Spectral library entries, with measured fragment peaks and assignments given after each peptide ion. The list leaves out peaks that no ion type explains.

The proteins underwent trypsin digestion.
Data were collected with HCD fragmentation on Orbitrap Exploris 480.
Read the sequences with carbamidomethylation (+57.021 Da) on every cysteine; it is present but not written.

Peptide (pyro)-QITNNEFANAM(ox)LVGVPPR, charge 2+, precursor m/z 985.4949
1. 175.119 : 9 y(1)
2. 272.171 : 2 y(2)
3. 351.213 : 3 y(3)-18
4. 352.197 : 2 y(3)-17
5. 369.223 : 100 y(3)
6. 525.315 : 15 y(5)
7. 554.256 : 5 b(5)
8. 624.373 : 3 y(6)
9. 666.280 : 4 b(6)-17
10. 683.294 : 20 b(6)
11. 737.465 : 5 y(7)
12. 813.341 : 4 b(7)-17
13. 830.360 : 6 b(7)
14. 873.430 : 3 y(16)^2
15. 901.410 : 3 b(8)
16. 1086.483 : 14 b(10)
17. 1140.611 : 8 y(11)
18. 1141.606 : 8 y(11) M+1
19. 1287.695 : 7 y(12)
Chance of being right: 99%